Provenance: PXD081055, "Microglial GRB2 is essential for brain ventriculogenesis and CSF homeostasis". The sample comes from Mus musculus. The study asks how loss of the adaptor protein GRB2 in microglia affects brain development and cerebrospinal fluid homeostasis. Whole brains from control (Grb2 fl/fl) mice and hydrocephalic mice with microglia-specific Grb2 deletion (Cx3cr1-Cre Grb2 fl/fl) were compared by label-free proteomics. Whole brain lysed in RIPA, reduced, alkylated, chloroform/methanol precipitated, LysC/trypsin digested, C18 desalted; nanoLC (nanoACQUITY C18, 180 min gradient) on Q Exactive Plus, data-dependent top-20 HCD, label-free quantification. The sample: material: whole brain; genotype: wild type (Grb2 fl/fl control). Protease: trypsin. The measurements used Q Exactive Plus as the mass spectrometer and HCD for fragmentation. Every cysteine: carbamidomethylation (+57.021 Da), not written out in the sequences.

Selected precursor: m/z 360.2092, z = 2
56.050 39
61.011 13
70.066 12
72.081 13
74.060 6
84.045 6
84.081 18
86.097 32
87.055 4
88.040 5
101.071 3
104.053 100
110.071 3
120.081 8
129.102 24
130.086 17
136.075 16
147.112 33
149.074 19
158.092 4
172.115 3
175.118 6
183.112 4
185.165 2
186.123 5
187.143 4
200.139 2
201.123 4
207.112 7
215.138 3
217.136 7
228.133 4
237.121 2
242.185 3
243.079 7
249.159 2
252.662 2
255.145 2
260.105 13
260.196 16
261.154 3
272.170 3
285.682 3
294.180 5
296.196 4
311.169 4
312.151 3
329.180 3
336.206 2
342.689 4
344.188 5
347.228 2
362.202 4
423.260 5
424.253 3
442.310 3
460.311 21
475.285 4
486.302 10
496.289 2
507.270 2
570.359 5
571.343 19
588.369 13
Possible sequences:
* MLLTGGK, probability 0.99
Theoretical neutral mass: 718.4047 Da
Explained intensity: 51%
Bonds covered: 5 of 6
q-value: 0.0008
Source protein: Protein TANC2 (Tanc2, A2A690)
Residues: 8-14
Organism: Mus musculus
Neutral mass: 718.404 Da
Order not shown by the fragments: none
Fragment assignments: 74.06 is immonium T, 84.08 is immonium K-NH3, 86.10 is immonium L/I, 104.05 is immonium M, 129.10 is y1-H2O, 130.09 is y1-NH3, 147.11 is y1, 186.12 is y2-H2O, 187.14 is internal LT-CO, 215.14 is internal LT, 217.14 is a2, 261.15 is y3, 285.68 is y6-H2O 2+, 329.18 is internal LTGG, 344.19 is y4-H2O, 362.20 is y4, 475.29 is y5, 570.36 is y6-H2O, 571.34 is y6-NH3, 588.37 is y6